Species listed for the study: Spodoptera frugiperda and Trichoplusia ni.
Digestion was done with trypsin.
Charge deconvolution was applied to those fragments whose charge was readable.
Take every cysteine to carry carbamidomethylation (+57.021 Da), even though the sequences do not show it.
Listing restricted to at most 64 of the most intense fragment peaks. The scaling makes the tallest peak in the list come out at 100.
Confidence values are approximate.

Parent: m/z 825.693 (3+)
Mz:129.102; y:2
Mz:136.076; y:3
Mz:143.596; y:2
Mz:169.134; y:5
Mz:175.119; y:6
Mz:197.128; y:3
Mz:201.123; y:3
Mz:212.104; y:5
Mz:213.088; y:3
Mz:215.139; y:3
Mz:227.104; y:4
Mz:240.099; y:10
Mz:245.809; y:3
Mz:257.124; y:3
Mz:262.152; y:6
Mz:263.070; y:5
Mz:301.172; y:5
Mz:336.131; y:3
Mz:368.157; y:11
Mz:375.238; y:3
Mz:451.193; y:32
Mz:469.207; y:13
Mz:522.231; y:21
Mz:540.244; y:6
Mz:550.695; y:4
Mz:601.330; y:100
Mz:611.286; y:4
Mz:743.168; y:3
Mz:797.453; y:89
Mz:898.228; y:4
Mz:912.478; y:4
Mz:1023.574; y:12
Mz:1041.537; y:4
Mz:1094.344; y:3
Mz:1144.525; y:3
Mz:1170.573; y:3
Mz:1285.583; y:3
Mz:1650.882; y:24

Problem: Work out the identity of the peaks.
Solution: 169.13 = internal PV-CO | 175.12 = y_1 | 197.13 = internal PV | 201.12 = internal IS | 212.10 = a_2 | 213.09 = internal DP | 227.10 = internal PE | 240.10 = b_2 | 257.12 = internal QQ | 262.15 = y_2 | 263.07 = internal M(ox)D | 301.17 = y_5++ | 368.16 = b_3 | 375.24 = y_3 | 451.19 = b_4-H2O | 469.21 = b_4 | 522.23 = b_5-H2O | 540.24 = b_5 | 601.33 = y_5 | 611.29 = b_6 | 797.45 = y_7 | 912.48 = y_8 | 1041.54 = y_9 | 1170.57 = y_10 | 1285.58 = y_11

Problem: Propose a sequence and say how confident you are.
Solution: (pyro)-QQQTAAAVM(ox)DM(ox)DEEDPVPEISR
Posterior probability: 0.99

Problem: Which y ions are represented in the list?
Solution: y1, y2, y3, y5, y7, y8, y9, y10 and y11.

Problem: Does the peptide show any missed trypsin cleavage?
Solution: It has none.

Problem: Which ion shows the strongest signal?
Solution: The peak at m/z 601.330 comes from y_5, that is, the last 5 residues (PEISR), charge 1+.

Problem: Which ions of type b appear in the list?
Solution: b2, b3, b4, b5 and b6.